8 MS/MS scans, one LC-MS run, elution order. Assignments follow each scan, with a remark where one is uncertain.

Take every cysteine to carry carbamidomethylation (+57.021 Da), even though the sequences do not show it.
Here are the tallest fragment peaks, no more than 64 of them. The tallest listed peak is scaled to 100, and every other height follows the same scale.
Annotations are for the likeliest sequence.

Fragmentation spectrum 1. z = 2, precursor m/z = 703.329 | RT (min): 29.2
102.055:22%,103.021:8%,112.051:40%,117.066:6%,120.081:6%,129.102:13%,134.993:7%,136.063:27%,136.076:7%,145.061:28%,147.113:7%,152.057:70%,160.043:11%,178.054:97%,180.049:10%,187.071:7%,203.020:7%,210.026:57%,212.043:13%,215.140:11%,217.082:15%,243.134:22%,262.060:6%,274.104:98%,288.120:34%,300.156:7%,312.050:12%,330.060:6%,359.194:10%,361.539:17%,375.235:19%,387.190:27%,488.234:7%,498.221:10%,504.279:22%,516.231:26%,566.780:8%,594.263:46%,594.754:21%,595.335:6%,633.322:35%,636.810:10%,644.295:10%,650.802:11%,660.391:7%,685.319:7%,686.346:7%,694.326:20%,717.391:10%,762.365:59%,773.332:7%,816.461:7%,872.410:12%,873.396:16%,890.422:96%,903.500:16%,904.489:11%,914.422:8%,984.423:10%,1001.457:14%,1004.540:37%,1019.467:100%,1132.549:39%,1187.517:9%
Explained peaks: y3 at 375.235, y4 at 504.279, y5 at 633.322, y6 at 762.365, y7 at 890.422, y8 at 1019.467, y9 at 1132.549, y9^2 at 566.780, b2 at 145.061, b3 at 274.104, b4 at 387.190, b5 at 516.231, b6 at 644.295, b7 at 773.332, b10 at 1187.517, b10^2 at 594.263, b11^2 at 650.802, y7-H2O at 872.410, y7-NH3 at 873.396, y8-H2O at 1001.457, b5-H2O at 498.221, a2 at 117.066, a4 at 359.194, a5 at 488.234, p-H2O^2 at 694.326, int(GE) at 187.071, int(EL-CO) at 215.140, int(EL) at 243.134, int(GEL) at 300.156, E immonium at 102.055
Assignment: SGELEQEEERLS
Conf.: 99%
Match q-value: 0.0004
Protein: Chromogranin-A (CHGA, P10645)
Termini: one end was not made by the enzyme

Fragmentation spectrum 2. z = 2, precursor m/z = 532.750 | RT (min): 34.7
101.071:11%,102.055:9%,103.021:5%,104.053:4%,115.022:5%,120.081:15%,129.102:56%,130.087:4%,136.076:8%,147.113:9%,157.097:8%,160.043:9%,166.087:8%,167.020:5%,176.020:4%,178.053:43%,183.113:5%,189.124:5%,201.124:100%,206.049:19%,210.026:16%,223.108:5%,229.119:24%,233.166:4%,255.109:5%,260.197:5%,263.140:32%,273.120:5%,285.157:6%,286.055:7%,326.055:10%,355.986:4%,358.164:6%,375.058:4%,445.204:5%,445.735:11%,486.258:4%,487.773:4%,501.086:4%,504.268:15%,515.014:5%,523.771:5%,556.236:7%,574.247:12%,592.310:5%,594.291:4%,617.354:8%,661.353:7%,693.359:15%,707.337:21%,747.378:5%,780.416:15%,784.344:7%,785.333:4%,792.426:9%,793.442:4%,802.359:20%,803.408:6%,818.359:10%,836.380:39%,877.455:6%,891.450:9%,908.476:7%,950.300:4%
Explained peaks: y1 at 147.113, y6 at 707.337, y7 at 836.380, b2 at 229.119, b3 at 358.164, b4 at 486.258, y1-H2O at 129.102, y1-NH3 at 130.087, y7-H2O at 818.359, a1 at 102.055, a2 at 201.124, M immonium at 104.053
Assignment: EVQ[+0.9840]KAMDDK
Conf.: 90%
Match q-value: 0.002
Protein: ATP-dependent 6-phosphofructokinase, liver type (PFKL, P17858)

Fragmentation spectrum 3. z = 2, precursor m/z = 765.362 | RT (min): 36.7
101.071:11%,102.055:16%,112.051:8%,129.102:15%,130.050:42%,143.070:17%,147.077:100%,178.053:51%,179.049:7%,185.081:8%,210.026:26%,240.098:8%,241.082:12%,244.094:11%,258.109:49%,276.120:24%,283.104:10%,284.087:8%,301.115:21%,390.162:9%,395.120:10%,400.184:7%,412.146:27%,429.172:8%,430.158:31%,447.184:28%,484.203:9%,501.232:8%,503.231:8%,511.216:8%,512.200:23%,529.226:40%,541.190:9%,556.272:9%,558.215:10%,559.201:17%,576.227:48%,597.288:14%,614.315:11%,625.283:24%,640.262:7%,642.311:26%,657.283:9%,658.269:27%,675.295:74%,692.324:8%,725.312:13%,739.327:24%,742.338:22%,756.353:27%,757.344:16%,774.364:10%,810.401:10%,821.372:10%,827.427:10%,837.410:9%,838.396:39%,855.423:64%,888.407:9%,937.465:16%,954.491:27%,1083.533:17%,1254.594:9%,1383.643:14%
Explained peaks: y1 at 147.077, y2 at 276.120, y3 at 390.162, y4 at 447.184, y5 at 576.227, y6 at 675.295, y7 at 774.364, y8 at 888.407, b5 at 529.226, b6 at 642.311, b7 at 756.353, b8 at 855.423, b9 at 954.491, b10 at 1083.533, b12 at 1254.594, b13 at 1383.643, y1-NH3 at 130.050, y2-H2O at 258.109, y4-H2O at 429.172, y4-NH3 at 430.158, y5-H2O at 558.215, y5-NH3 at 559.201, y6-H2O at 657.283, y6-NH3 at 658.269, y7-NH3 at 757.344, b5-H2O at 511.216, b5-NH3 at 512.200, b6-NH3 at 625.283, b7-NH3 at 739.327, b8-H2O at 837.410, b8-NH3 at 838.396, b9-NH3 at 937.465, a5 at 501.232, a6 at 614.315, a8 at 827.427, int(NE) at 244.094, int(EGN-H2O) at 283.104, int(EGN) at 301.115, int(VEGN) at 400.184, Q immonium at 101.071, E immonium at 102.055
Assignment: LGEDNINVVEGNEQ
Conf.: 99%
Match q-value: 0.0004
Protein: Serine protease 1 (PRSS1, P00760)
Termini: one end was not made by the enzyme

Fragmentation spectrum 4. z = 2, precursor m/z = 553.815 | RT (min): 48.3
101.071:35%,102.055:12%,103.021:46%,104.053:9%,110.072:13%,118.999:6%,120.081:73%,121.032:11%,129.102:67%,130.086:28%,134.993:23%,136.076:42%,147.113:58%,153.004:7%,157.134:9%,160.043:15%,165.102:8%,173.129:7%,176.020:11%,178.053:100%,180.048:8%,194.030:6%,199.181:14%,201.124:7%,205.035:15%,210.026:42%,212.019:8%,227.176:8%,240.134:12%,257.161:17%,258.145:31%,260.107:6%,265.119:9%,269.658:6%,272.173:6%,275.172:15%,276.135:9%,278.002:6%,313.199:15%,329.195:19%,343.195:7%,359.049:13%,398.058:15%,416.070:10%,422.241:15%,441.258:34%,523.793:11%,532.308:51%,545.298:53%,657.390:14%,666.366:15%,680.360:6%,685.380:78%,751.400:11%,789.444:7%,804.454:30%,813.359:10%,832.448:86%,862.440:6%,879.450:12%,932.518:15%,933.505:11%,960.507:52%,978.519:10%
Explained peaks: y1 at 147.113, y2 at 275.172, y3 at 422.241, y5 at 666.366, b2 at 313.199, b3 at 441.258, b4^2 at 269.658, b5 at 685.380, b5^2 at 343.195, b6 at 832.448, b7 at 960.507, y1-NH3 at 130.086, y2-H2O at 257.161, y2-NH3 at 258.145, y7-NH3 at 933.505, a1 at 129.102, a5 at 657.390, a6 at 804.454, a7 at 932.518, p-NH3^2 at 545.298, int(FQ) at 276.135, Q immonium at 101.071, F immonium at 120.081
Assignment: [+43.0058]-LRQPFFQK
Conf.: 75%
Lower-ranked matches: another sequence or form, probability 25%

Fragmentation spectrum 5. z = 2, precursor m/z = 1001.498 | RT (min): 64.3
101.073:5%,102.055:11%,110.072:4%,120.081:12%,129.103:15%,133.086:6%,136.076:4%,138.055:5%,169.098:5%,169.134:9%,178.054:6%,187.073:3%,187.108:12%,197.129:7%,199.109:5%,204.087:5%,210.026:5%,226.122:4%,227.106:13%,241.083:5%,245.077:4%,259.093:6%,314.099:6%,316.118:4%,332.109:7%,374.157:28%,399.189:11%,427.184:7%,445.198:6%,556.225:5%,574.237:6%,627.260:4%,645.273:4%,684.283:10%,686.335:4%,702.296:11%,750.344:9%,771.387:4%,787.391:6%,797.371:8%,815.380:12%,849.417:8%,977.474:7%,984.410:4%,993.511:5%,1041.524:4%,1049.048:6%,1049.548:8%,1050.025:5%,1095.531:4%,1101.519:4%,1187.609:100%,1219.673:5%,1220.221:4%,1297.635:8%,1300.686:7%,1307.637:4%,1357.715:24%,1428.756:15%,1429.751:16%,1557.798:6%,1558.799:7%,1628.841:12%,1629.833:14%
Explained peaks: y3 at 374.157, y6 at 750.344, y7 at 849.417, y8 at 977.474, y10 at 1187.609, y11 at 1300.686, y12 at 1357.715, y13 at 1428.756, y14 at 1557.798, b2 at 245.077, b3 at 332.109, b4 at 445.198, b5 at 574.237, b6 at 645.273, b7 at 702.296, b8 at 815.380, b15 at 1628.841, y2-H2O at 259.093, b3-H2O at 314.099, b4-H2O at 427.184, b5-H2O at 556.225, b6-H2O at 627.260, b7-H2O at 684.283, b8-H2O at 797.371, a1 at 102.055, a8 at 787.391, Q immonium at 101.073, Y immonium at 136.076, y13 iso1 at 1429.751, y14 iso1 at 1558.799, b15 iso1 at 1629.833
Assignment: EDSLEAGLPLQVRGYPEE
Conf.: 99%
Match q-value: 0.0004
Protein: Chromogranin-A (CHGA, P10645)
Termini: one end was not made by the enzyme

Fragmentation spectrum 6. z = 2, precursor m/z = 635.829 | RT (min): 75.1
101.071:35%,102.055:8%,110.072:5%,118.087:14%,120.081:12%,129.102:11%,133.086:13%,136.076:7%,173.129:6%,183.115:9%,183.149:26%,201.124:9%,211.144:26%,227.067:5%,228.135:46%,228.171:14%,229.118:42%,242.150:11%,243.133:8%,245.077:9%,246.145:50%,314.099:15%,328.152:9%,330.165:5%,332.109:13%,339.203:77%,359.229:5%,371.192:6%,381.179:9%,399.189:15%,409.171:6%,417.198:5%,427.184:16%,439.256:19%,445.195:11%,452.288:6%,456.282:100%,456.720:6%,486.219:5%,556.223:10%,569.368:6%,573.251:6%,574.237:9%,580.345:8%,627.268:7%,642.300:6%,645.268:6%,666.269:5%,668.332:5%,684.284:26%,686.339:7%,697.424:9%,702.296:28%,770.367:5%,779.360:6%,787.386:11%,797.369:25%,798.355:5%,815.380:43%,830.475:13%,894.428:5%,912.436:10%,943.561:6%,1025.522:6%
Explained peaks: y1 at 118.087, y2 at 246.145, y3 at 359.229, y4 at 456.282, y5 at 569.368, y7 at 697.424, b2 at 245.077, b3 at 332.109, b4 at 445.195, b5 at 574.237, b6 at 645.268, b7 at 702.296, b8 at 815.380, b9 at 912.436, b10 at 1025.522, y2-H2O at 228.135, y2-NH3 at 229.118, y4-NH3 at 439.256, b2-H2O at 227.067, b3-H2O at 314.099, b4-H2O at 427.184, b5-H2O at 556.223, b6-H2O at 627.268, b7-H2O at 684.284, b8-H2O at 797.369, b9-H2O at 894.428, a1 at 102.055, a4 at 417.198, a8 at 787.386, int(SL-CO) at 173.129, int(SL-H2O) at 183.115, int(LP-CO) at 183.149, int(SL) at 201.124, int(LP) at 211.144, int(LQ) at 242.150, int(LE) at 243.133, int(SLE) at 330.165, int(PLQ) at 339.203, int(LEAG) at 371.192, int(LPLQ) at 452.288, Q immonium at 101.071
Assignment: EDSLEAGLPLQV
Conf.: 99%
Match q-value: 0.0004
Protein: Chromogranin-A (CHGA, P10645)
Termini: one end was not made by the enzyme

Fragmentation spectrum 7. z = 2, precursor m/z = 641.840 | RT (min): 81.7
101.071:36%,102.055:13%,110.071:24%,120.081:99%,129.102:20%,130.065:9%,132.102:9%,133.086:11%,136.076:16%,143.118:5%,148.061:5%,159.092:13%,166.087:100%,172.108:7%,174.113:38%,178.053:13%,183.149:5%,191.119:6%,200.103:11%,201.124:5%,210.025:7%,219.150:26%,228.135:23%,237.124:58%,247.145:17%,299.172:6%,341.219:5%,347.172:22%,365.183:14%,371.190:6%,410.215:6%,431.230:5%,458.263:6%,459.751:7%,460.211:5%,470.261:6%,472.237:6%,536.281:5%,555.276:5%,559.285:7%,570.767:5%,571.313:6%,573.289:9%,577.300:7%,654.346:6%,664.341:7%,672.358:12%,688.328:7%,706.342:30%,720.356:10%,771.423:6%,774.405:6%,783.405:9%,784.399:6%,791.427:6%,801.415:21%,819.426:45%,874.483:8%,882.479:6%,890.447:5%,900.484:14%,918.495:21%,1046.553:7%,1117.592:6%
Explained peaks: y1 at 166.087, y2 at 237.124, y3 at 365.183, b2 at 247.145, b5 at 577.300, b6 at 706.342, b7 at 819.426, b8 at 918.495, b9 at 1046.553, b10 at 1117.592, y3-H2O at 347.172, b4-H2O at 431.230, b5-H2O at 559.285, b6-H2O at 688.328, b7-H2O at 801.415, b8-H2O at 900.484, a2 at 219.150, a7 at 791.427, int(QA-CO) at 172.108, int(QA) at 200.103, int(VQ) at 228.135, int(VQA) at 299.172, int(LVQ) at 341.219, int(QEL) at 371.190, int(QELV) at 470.261, Q immonium at 101.071, E immonium at 102.055, F immonium at 120.081
Assignment: VFTTQELVQAF
Conf.: 99%
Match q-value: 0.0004
Protein: Activator of 90 kDa heat shock protein ATPase homolog 1 (AHSA1, O95433)
Termini: one end was not made by the enzyme

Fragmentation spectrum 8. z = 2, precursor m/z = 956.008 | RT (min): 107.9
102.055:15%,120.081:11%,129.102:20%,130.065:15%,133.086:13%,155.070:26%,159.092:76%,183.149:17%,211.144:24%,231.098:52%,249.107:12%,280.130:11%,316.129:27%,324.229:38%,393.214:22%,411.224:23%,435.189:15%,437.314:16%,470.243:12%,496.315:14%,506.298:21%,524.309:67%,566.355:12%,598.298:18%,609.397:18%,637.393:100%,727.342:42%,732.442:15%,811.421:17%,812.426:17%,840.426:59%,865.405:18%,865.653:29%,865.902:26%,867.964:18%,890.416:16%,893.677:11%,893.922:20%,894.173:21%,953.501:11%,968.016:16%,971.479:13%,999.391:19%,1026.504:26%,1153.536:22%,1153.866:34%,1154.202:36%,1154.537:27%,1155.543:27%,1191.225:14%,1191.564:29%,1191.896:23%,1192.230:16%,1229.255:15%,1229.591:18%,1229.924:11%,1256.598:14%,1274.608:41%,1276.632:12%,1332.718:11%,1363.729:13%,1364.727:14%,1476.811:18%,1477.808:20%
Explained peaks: y2 at 249.107, y3 at 435.189, y10 at 1274.608, b4 at 411.224, b5 at 524.309, b6 at 637.393, b12 at 1363.729, b13 at 1476.811, y2-H2O at 231.098, y10-H2O at 1256.598, b3-H2O at 280.130, b4-H2O at 393.214, b5-H2O at 506.298, a1 at 102.055, a5 at 496.315, a6 at 609.397, int(PLL) at 324.229, int(PLLL) at 437.314, int(PSWV) at 470.243, int(PSWVQ) at 598.298, int(PSWVQE) at 727.342, W immonium at 159.092, b12 iso1 at 1364.727, b13 iso1 at 1477.808
Assignment: EAPLLLPSWVQELWET
Conf.: 90%
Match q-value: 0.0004
Protein: Neuropeptide W (NPW, Q8N729)
Termini: one end was not made by the enzyme

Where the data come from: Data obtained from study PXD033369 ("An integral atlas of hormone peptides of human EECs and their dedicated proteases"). Sample from Homo sapiens. Human ileum-derived organoids with doxycycline-inducible NEUROG3 were differentiated into enteroendocrine cells to study prohormone processing. CRISPR-Cas9 knockouts of hormone-processing proteases (PCSK1, PCSK2, PCSK1/PCSK2, CPE, CPB1 and others) were compared with parental and wild-type sibling clones by peptidomics of intracellular lysates and stimulated secretomes, in technical triplicates. Lysates: urea lysis, methanol/chloroform peptide extraction; supernatants acidified. Reduction/alkylation, Oasis HLB SPE. Nano-LC C18 (Poroshell 50 cm), 95 min gradient, Orbitrap Exploris 480 DDA, stepped HCD. Conditions of this sample: genotype: wild type. Digestion of the proteins employed trypsin. Mass spectrometer: Orbitrap Exploris 480.